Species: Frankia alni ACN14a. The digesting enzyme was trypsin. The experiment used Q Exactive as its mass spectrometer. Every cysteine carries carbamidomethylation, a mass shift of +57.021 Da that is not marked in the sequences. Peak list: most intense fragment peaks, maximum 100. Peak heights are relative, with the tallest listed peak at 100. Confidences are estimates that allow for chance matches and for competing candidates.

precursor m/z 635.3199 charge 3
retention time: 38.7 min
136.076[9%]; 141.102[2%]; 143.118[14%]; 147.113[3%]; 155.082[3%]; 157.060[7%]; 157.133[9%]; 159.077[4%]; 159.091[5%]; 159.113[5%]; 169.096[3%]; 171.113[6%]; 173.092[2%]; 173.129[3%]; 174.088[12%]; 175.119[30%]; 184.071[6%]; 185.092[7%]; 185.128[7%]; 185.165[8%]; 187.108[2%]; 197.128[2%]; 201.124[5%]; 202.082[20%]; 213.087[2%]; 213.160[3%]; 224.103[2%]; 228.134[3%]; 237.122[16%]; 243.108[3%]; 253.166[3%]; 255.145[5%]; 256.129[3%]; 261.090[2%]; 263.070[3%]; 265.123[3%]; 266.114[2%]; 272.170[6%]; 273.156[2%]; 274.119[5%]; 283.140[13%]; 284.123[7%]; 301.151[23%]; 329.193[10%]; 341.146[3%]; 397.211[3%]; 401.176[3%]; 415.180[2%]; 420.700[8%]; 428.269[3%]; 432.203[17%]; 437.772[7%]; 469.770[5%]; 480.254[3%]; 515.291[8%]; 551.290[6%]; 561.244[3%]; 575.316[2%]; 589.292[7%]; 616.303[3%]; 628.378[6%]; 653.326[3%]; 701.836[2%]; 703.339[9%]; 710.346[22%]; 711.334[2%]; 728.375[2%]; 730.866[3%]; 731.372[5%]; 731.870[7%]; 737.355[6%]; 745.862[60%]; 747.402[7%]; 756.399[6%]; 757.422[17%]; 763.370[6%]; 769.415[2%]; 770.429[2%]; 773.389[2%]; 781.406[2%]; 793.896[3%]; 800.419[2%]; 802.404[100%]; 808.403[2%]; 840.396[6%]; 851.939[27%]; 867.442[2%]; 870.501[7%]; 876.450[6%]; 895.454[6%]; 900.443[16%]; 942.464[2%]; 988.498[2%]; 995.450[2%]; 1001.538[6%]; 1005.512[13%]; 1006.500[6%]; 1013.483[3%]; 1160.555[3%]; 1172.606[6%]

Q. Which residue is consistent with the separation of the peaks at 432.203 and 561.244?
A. The two peaks differ by 129.041; this matches glutamate (E), residue mass 129.043.

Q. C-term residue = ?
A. Arginine, written R.

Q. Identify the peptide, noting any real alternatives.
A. NSVLANQFALREEPCR
Match confidence: 0.98

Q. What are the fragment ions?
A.
ion	m/z
int(LA-CO)	157.133
int(SV-CO)	159.113
int(SV-H2O)	169.096
a(2)	174.088
y(1)	175.119
b(2)-H2O	184.071
int(LA)	185.128
int(VL-CO)	185.165
int(SV)	187.108
b(2)	202.082
int(VL)	213.160
int(NQ)	243.108
a(3)	273.156
b(3)-H2O	283.140
b(3)-NH3	284.123
b(3)	301.151
b(4)-NH3	397.211
y(3)-NH3	415.180
y(3)	432.203
y(4)	561.244
y(9)++	589.292
y(10)++	653.326
y(11)-NH3++	701.836
y(11)++	710.346
y(12)-NH3++	737.355
y(12)++	745.862
y(13)-NH3++	793.896
y(13)++	802.404
y(14)++	851.939
y(15)++	895.454
y(8)-NH3	1013.483
y(9)-NH3	1160.555
Further peaks fit a co-eluting peptide: TGNQIEISVPGR (2+), giving b(2) 159.077, y(3) 329.193, b(4) 401.176, y(5) 515.291, y(6) 628.378, y(7) 757.422, y(8) 870.501